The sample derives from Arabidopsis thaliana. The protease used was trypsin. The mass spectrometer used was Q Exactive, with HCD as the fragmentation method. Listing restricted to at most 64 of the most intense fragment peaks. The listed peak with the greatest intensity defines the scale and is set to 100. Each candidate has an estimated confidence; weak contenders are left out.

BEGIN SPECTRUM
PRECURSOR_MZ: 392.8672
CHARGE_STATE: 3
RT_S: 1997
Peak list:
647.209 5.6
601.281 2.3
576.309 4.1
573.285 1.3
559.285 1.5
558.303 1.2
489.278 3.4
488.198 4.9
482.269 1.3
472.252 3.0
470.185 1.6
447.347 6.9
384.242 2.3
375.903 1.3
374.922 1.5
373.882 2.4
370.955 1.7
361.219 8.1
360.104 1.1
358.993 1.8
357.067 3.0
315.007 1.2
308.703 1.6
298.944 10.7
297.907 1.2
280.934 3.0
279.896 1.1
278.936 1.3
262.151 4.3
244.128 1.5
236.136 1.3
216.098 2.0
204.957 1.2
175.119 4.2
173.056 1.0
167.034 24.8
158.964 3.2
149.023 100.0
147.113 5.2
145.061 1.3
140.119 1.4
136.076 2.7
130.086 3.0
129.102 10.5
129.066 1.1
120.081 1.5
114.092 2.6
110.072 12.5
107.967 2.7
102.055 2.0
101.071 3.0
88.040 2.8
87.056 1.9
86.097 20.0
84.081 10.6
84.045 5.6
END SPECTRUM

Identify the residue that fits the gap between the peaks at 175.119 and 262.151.
It works out to 87.032, which fits serine (S) (residue mass 87.032).

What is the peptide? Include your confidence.
KDDEISQVSR, firm

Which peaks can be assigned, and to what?
175.119 (y1 +R) | 262.151 (y2 +S) | 361.219 (y3 +V) | 489.278 (y4 +Q) | 576.309 (y5 +S) | 244.128 (b2 +KD) | 488.198 (b4 +DE) | 601.281 (b5 +I) | 472.252 (y4-17) | 236.136 (y4-18^2+) | 558.303 (y5-18) | 559.285 (y5-17) | 470.185 (b4-18) | 573.285 (a5) | 84.045 (imm. E-18) | 84.081 (imm. K-17) | 86.097 (imm. L/I) | 88.040 (imm. D) | 101.071 (imm. Q) | 102.055 (imm. E)

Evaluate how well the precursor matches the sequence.
We calculate m/z 392.8667, so the error is +1.3 ppm.

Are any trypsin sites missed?
Yes, 1; the enzyme did not cut after K1.